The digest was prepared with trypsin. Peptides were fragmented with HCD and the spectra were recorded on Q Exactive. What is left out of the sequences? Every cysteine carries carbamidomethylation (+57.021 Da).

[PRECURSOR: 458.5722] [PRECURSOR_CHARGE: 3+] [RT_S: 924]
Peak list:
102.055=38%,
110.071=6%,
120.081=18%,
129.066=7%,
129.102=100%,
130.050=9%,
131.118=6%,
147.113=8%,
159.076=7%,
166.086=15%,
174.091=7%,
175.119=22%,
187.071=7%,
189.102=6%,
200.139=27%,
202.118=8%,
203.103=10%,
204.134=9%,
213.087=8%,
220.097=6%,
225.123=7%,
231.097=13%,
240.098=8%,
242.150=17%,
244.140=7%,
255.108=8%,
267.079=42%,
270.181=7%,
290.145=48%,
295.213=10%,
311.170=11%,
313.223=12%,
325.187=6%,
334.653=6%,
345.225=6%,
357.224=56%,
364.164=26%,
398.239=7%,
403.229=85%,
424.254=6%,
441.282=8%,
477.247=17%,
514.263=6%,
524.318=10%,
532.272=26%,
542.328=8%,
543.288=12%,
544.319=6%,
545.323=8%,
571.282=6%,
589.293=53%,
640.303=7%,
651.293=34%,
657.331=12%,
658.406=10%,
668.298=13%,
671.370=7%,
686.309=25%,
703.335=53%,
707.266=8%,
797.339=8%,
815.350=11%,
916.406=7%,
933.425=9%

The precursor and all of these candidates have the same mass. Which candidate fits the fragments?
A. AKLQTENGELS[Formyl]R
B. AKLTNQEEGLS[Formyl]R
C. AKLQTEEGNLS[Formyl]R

It is A, AKLQTENGELS[Formyl]R. Matches among the b and y ions: 13 for A, 7 for B and 11 for C.

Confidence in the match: 0.90
Fragment assignments: 102.055 Imm-E; 159.076 int. GE-28; 175.119 y1; 187.071 int. GE; 200.139 b2; 202.118 y3(2+); 203.103 int. TE-28; 213.087 int. TE-18; 231.097 int. TE; 242.150 int. LQ; 290.145 y2; 295.213 b3-18; 313.223 b3; 403.229 y3; 424.254 b4-17; 441.282 b4; 514.263 y4-18; 524.318 b5-18; 532.272 y4; 542.328 b5; 571.282 y5-18; 589.293 y5; 671.370 b6; 686.309 y6-17; 703.335 y6; 815.350 y7-17; 916.406 y8-17; 933.425 y8